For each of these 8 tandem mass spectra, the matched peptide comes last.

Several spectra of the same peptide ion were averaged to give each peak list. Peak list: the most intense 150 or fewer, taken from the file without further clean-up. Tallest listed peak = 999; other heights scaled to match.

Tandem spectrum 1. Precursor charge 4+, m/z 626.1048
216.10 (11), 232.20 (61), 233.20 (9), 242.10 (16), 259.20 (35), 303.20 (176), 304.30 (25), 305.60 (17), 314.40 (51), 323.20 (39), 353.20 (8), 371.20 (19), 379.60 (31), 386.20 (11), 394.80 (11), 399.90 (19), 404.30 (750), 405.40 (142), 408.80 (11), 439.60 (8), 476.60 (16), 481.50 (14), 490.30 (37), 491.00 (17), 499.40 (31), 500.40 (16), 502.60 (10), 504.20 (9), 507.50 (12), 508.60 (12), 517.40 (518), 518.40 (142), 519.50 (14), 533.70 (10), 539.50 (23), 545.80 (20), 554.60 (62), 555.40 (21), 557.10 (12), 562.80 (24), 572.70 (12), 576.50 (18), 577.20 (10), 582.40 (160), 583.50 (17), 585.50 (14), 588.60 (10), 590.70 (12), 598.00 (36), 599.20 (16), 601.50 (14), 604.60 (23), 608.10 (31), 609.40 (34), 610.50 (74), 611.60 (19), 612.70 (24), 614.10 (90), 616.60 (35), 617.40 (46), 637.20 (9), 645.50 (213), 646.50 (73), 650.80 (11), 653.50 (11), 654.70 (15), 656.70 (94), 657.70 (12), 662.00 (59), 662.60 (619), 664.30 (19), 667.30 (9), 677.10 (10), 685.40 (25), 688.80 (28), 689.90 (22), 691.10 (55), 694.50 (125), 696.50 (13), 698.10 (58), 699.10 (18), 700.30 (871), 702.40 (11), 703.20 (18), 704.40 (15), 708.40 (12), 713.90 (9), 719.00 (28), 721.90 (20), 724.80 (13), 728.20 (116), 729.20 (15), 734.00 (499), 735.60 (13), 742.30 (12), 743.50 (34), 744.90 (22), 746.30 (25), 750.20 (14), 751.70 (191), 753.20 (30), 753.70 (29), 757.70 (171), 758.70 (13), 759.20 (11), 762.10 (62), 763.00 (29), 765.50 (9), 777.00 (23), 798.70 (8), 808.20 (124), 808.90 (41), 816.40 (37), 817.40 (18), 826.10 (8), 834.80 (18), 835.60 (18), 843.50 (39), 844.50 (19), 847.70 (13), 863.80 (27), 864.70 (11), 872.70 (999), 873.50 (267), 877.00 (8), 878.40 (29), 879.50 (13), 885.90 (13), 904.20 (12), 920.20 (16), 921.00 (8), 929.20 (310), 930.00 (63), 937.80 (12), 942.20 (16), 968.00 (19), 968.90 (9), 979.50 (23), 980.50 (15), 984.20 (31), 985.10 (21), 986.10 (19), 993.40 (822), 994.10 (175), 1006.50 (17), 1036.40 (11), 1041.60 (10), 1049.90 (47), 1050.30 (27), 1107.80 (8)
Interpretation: QLVEKSNALSVIEGKFIQLQEK
Reliability: 0.99
Backbone bonds with an ion: 5 of 21
Explained peaks:
404.30 y3
405.40 y3 13C
499.40 y4-H2O
517.40 y4
518.40 y4 13C
582.40 b16^3
614.10 b17-H2O^3 or b17-NH3^3
645.50 y5
646.50 y5 13C
662.60 b18^3
685.40 b6
700.30 b19^3
872.70 b16^2
929.20 b17^2
993.40 b18^2
1049.90 b19^2

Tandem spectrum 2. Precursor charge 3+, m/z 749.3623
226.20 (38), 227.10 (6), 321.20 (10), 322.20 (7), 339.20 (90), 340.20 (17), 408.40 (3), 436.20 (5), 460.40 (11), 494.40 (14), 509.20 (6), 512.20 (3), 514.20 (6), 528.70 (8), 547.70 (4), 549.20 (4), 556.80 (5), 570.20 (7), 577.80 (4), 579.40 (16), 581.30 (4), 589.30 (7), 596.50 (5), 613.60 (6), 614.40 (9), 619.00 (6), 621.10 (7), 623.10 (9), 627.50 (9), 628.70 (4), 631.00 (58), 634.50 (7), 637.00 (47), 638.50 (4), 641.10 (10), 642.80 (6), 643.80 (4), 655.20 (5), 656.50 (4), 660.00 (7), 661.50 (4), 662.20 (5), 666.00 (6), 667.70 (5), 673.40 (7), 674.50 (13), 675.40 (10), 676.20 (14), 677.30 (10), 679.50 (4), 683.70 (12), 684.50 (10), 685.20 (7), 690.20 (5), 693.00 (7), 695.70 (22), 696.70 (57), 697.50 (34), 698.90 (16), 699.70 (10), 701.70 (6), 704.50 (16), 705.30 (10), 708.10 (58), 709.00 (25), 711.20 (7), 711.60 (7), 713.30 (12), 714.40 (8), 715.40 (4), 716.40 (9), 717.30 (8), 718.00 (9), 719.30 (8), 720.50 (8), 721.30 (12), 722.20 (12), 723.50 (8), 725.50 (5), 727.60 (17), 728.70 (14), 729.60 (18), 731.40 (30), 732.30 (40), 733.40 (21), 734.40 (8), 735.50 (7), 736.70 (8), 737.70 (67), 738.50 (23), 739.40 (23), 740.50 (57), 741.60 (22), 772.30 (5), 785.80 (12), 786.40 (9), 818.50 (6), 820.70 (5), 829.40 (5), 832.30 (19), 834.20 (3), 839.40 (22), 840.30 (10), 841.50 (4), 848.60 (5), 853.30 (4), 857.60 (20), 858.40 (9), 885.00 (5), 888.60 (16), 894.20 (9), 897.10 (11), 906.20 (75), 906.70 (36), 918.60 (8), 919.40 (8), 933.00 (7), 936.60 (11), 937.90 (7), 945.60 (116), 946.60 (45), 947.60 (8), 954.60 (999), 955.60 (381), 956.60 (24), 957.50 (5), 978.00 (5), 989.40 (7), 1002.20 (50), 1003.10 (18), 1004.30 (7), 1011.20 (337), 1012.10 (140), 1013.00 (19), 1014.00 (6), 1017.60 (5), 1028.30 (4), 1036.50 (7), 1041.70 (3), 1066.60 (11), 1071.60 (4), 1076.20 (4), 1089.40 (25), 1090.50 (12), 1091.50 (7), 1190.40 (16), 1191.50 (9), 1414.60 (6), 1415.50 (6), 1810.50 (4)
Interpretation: PQLPPPSDSHTSYYSESVVR
Reliability: 0.99
Backbone bonds with an ion: 6 of 19
Explained peaks:
226.20 b2
339.20 b3
708.10 y12^2
839.40 y7
840.30 y7 13C
906.20 y16^2
945.60 y17-H2O^2
954.60 y17^2
1011.20 y18^2
1089.40 y9
1090.50 y9 13C

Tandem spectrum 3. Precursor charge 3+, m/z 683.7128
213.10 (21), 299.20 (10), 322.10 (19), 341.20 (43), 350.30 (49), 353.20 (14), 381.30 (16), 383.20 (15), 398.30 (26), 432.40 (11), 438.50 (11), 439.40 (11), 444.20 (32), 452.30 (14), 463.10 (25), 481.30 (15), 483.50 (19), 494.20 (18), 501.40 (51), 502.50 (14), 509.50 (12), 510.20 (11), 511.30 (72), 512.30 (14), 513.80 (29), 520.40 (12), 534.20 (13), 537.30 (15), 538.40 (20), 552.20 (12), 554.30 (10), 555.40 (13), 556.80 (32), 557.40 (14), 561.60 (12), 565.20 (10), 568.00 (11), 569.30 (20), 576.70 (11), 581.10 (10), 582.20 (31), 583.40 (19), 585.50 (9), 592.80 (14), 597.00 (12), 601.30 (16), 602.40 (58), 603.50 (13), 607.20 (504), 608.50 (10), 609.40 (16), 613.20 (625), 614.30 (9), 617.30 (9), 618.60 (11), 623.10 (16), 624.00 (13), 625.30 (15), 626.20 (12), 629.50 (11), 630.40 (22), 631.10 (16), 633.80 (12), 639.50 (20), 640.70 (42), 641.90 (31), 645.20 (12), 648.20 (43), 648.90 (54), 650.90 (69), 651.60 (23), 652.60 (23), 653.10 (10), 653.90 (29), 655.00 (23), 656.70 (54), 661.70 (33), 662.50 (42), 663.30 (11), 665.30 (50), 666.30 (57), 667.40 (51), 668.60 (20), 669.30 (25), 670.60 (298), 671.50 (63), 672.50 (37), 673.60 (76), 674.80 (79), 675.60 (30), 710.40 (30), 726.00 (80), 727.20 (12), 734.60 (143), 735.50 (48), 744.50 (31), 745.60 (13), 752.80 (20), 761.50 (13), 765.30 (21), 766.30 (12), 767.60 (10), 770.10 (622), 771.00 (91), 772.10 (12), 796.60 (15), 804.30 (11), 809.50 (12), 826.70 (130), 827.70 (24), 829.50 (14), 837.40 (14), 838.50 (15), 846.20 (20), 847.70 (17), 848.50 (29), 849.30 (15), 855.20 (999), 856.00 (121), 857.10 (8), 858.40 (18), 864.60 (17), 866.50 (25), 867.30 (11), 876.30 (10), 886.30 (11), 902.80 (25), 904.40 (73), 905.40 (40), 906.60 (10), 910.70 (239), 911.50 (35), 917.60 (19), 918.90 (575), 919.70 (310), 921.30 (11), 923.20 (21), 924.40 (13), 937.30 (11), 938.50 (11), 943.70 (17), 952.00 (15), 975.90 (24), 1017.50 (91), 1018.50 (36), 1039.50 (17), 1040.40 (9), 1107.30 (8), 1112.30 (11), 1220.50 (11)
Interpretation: VLQGIAQGAVSTGQHGIWVK
Reliability: 0.99
Backbone bonds with an ion: 8 of 19
Explained peaks:
213.10 b2
341.20 b3
398.30 b4
511.30 b5
512.30 b5 13C
556.80 y10^2
602.40 y5
603.50 y5 13C
607.20 y18-H2O^3
613.20 y18^3
670.60 y13^2
710.40 b7
734.60 y14^2
770.10 y15^2
826.70 y16^2
855.20 y17^2
918.90 y18^2

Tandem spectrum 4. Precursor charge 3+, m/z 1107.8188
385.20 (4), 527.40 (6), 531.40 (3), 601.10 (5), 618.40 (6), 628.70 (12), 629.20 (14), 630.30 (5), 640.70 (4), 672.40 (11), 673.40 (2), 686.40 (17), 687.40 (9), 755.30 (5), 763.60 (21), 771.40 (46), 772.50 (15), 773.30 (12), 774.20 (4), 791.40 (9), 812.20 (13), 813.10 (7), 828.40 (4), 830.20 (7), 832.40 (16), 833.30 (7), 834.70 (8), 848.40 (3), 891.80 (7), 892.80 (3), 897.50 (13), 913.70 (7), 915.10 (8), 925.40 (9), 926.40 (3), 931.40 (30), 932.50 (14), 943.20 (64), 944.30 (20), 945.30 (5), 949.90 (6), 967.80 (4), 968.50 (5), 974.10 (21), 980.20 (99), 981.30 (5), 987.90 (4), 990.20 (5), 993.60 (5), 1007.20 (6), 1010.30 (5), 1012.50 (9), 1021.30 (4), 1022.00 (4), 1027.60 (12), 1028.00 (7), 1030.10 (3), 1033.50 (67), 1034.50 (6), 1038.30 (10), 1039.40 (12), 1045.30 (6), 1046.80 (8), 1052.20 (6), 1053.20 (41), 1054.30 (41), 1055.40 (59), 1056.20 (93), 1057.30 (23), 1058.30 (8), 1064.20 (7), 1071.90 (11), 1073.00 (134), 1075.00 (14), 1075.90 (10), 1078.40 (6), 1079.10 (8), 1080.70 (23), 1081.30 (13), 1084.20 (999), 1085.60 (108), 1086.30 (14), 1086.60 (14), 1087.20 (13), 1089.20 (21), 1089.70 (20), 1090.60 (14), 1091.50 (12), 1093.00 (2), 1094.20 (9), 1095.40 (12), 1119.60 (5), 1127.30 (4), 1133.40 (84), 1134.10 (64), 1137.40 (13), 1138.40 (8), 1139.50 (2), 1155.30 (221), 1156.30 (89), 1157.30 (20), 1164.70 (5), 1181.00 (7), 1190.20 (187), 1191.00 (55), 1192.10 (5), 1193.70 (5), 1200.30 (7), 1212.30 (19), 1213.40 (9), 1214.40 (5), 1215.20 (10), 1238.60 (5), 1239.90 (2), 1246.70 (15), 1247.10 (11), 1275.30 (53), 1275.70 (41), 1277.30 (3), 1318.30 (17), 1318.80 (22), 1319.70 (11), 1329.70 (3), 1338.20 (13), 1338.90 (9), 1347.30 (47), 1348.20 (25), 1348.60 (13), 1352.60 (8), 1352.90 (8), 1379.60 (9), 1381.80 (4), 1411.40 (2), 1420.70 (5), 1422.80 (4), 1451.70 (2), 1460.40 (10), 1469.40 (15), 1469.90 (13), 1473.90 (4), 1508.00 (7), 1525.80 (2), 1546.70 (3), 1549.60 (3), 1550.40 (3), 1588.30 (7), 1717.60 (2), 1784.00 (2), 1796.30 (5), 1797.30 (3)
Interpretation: Q(-17.03)IC(+57.02)PFGSGIIVGPDDSAVDMDEC(+57.02)KEPDVC(+57.02)K
Reliability: 0.90
Backbone bonds with an ion: 8 of 29
Explained peaks:
943.20 b9
944.30 b9 13C
980.20 y27^3
1055.40 y18^2
1056.20 b10
1057.30 b10 13C
1084.20 y19^2
1133.40 y20^2
1155.30 b11
1156.30 b11 13C
1190.20 y21^2
1275.30 y23^2
1318.80 y24^2
1347.30 y25^2

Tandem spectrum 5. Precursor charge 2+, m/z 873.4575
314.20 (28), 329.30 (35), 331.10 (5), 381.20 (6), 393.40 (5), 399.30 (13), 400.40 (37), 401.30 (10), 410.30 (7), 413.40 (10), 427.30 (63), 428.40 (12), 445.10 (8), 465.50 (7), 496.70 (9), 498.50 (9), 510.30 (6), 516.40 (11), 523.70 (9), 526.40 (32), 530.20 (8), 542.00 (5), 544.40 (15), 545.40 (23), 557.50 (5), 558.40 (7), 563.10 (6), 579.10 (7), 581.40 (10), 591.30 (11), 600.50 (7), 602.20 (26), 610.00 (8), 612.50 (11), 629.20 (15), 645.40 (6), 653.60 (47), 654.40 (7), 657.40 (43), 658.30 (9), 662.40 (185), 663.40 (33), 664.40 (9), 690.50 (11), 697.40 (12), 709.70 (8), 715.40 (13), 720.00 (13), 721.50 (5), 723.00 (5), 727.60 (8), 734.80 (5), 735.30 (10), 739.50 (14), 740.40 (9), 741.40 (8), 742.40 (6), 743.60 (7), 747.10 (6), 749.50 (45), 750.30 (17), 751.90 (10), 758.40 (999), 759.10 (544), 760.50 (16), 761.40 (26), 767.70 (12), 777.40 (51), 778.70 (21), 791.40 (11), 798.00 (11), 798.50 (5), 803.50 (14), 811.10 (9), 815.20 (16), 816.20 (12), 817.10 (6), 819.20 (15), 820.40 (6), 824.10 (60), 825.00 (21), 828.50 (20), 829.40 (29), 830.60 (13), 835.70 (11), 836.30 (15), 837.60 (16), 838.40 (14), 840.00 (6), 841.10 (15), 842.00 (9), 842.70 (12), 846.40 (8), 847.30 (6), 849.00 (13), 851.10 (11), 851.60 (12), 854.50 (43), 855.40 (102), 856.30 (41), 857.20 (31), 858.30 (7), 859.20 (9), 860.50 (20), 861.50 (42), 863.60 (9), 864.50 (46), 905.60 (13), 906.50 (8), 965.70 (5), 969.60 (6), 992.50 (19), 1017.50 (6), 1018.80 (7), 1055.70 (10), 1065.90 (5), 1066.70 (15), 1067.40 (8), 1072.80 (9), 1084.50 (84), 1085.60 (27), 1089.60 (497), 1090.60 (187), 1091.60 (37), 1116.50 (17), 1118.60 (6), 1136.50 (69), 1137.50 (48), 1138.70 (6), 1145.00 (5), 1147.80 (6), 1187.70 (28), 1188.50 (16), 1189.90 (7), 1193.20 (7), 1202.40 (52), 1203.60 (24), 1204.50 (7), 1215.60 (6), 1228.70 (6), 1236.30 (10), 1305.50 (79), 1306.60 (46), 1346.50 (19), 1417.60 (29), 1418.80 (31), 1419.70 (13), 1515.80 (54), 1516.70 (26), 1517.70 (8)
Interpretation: VMPICLPSKDYVAPGR
Reliability: 0.99
Backbone bonds with an ion: 7 of 15
Explained peaks:
329.30 y3
526.40 b5-H2O
545.40 y10^2
657.40 b6
658.30 b6 13C
662.40 y6
663.40 y6 13C
758.40 y14^2
777.40 y7
824.10 y15^2
864.50 parent-H2O^2
1084.50 b10
1085.60 b10 13C
1089.60 y10
1090.60 y10 13C
1417.60 b13
1418.80 y13
1419.70 y13 13C
1515.80 y14
1516.70 y14 13C

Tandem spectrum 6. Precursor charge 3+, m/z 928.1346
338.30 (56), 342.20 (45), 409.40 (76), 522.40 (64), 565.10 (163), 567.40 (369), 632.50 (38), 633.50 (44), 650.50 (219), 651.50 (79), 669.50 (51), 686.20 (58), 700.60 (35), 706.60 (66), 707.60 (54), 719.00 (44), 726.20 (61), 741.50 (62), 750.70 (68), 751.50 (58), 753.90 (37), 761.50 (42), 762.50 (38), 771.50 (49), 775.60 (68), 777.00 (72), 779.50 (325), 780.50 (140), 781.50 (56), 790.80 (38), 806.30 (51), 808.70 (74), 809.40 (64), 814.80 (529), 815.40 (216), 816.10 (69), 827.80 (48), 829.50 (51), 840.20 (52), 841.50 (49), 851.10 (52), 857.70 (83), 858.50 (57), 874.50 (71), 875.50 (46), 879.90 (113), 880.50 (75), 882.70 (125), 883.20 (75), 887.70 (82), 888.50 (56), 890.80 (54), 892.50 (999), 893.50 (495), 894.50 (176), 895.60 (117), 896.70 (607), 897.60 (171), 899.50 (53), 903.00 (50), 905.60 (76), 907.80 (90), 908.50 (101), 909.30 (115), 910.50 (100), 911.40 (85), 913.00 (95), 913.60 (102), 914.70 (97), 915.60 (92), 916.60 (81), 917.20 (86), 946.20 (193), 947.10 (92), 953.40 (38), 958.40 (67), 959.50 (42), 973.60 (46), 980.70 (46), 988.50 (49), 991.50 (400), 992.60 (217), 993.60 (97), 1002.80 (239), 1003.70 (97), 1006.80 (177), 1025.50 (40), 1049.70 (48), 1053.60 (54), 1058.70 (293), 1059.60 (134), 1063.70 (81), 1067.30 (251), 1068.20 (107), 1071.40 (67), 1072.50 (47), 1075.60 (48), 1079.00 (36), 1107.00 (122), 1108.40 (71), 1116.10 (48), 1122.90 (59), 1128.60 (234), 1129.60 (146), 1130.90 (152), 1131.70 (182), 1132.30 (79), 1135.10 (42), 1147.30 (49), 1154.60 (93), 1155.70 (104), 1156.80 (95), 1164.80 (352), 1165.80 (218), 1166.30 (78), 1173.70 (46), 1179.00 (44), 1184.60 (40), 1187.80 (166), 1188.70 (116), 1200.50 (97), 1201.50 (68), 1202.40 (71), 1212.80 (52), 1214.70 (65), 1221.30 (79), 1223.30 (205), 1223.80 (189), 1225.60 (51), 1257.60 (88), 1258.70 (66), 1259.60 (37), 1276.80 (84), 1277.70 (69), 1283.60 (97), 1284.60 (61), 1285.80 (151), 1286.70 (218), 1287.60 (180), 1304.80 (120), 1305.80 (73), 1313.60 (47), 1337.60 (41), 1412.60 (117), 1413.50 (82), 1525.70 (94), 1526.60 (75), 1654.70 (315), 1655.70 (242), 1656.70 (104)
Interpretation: VLEIPDRDSEEELEHVIEQIAYR
Reliability: 0.99
Backbone bonds with an ion: 19 of 22
Explained peaks:
338.30 y2
342.20 b3
522.40 y4
565.10 y9^2
650.50 y5
651.50 y5 13C
779.50 y6
780.50 y6 13C
815.40 y13^2
857.70 y21^3
874.50 y7-H2O
879.90 y14^2
892.50 y7
893.50 y7 13C
896.70 b15^2
946.20 b16^2
980.70 y16^2
991.50 y8
992.60 y8 13C
1002.80 b17^2
1025.50 b9
1067.30 b18^2
1116.10 y18^2
1128.60 y9
1129.60 y9 13C
1130.90 b19^2
1154.60 b10
1164.80 y19^2
1187.80 b20^2
1221.30 y20^2
1223.30 b21^2
1257.60 y10
1258.70 y10 13C
1276.80 y21-H2O^2
1283.60 b11
1284.60 b11 13C
1285.80 y21^2
1304.80 b22^2
1412.60 b12
1413.50 b12 13C
1525.70 b13
1526.60 b13 13C
1654.70 b14
1655.70 b14 13C

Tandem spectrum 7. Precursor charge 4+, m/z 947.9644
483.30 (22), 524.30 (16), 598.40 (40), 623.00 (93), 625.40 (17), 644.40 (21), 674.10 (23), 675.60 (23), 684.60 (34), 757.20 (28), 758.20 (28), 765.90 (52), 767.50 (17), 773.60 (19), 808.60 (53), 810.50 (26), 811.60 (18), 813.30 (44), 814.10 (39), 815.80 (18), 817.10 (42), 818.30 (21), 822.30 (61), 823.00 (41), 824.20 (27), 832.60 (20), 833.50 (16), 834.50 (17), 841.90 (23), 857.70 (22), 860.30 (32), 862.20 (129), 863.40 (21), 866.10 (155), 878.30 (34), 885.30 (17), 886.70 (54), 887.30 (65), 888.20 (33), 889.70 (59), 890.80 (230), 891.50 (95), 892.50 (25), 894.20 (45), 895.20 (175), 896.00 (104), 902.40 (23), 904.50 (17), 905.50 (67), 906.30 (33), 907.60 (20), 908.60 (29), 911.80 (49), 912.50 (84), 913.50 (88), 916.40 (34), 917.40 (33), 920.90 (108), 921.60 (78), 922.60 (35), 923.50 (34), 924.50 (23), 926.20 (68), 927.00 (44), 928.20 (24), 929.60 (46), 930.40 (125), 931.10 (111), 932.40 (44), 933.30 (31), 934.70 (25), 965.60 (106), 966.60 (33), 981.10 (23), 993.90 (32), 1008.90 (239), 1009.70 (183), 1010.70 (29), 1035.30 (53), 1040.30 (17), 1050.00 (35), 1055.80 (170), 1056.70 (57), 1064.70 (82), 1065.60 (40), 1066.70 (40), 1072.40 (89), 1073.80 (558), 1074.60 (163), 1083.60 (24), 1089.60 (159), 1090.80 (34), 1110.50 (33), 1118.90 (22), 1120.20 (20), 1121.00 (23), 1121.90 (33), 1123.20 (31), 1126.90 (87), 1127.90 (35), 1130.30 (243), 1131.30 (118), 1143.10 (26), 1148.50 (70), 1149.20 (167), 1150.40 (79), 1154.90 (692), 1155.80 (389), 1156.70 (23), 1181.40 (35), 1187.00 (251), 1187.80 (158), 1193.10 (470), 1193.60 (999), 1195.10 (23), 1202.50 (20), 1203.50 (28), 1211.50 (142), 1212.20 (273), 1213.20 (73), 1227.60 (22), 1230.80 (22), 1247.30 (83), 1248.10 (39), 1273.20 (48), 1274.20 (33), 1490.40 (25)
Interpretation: VIDPVTGKPC(+57.02)AGTAYLESPLSSEATPPC(+57.02)ESREELK
Reliability: 0.99
Backbone bonds with an ion: 12 of 34
Explained peaks:
524.30 b5
623.00 y10^2
625.40 b6
810.50 b8
811.60 b8 13C
930.40 b18^2
965.60 y17^2
1008.90 y18^2
1055.80 y29^3
1064.70 y19-H2O^2
1073.80 y19^2
1130.30 y20^2
1154.90 y32^3
1187.00 b23^2 or y33-H2O^3
1193.10 y33^3
1211.50 y21^2
1247.30 y22^2

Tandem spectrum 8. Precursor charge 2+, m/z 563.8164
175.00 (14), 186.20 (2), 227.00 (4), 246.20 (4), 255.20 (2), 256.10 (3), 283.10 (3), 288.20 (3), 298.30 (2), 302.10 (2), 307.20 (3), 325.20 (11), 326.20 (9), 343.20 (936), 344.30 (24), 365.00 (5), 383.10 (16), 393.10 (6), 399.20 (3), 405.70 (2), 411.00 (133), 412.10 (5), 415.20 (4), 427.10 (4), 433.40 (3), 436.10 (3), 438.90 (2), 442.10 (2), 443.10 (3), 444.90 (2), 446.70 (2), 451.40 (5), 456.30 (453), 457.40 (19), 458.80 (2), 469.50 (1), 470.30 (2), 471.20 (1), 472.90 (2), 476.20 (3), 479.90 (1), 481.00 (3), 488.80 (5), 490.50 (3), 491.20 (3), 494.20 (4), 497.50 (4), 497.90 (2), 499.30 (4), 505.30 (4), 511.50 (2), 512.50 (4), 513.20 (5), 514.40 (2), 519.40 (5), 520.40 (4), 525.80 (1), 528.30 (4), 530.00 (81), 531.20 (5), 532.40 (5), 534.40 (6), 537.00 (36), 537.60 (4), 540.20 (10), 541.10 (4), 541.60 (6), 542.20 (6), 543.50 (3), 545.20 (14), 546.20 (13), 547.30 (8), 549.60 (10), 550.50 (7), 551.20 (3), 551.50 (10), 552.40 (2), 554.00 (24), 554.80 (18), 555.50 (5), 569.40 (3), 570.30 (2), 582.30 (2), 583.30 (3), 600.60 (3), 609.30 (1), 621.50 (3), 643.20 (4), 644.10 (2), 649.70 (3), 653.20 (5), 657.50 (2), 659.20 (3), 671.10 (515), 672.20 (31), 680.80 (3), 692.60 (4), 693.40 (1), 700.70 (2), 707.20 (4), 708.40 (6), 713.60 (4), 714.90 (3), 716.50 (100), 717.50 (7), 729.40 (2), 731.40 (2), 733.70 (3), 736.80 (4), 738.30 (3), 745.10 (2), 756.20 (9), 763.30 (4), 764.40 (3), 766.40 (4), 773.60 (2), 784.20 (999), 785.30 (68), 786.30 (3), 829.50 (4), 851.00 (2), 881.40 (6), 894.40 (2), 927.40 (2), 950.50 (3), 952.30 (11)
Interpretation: Q(-17.03)GEIFLLPAR
Reliability: 0.90
Backbone bonds with an ion: 3 of 9
Explained peaks:
343.20 y3
411.00 b4
412.10 b4 13C
456.30 y4
457.40 y4 13C
530.00 a5
671.10 b6
672.20 b6 13C
716.50 y6
717.50 y6 13C
784.20 b7
785.30 b7 13C

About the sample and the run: The sample under study is from Rattus norvegicus. Fragmentation method: CID. Fragments were measured at unit resolution, so match them within 0.5 m/z.